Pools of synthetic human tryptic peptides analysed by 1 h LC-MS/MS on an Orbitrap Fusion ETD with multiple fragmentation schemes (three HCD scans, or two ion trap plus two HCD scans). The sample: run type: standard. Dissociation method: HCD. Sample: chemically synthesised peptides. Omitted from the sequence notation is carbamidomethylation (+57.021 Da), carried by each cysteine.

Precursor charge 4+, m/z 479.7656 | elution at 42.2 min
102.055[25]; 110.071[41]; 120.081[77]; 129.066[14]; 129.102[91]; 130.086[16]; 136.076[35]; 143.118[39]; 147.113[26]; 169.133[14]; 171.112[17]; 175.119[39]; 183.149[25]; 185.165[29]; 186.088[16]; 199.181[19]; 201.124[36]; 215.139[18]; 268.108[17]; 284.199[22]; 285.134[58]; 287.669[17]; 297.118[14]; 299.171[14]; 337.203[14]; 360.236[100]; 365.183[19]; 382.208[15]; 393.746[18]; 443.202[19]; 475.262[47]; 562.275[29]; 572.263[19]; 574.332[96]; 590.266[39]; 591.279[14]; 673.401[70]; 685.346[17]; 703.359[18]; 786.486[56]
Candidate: FHTGFLEQGILVVDKGR (almost certain, 99%)
Modified residues: none
Elemental formula: C88H138N24O24
Precursor error: +0.9 ppm
Intensity explained: 69%
Bond coverage: 10 of 16
Neutral mass: 1915.033 Da
Order taken from the database: F1-H2, T3-G4, E7-I10, K15-G16
Peak identities:
y1: 175.119
y3: 360.236
y4: 475.262
y5: 574.332
y5^2+: 287.669
y6: 673.401
y6^2+: 337.203
y7: 786.486
y7^2+: 393.746
b2: 285.134
b4: 443.202
b5: 590.266
b6: 703.359
b5-H2O: 572.263
b6-H2O: 685.346
a5: 562.275
internal GI-CO: 143.118
internal GI: 171.112
internal QG: 186.088
internal GIL: 284.199
internal QGI: 299.171
imm(E): 102.055
imm(H): 110.071
imm(F): 120.081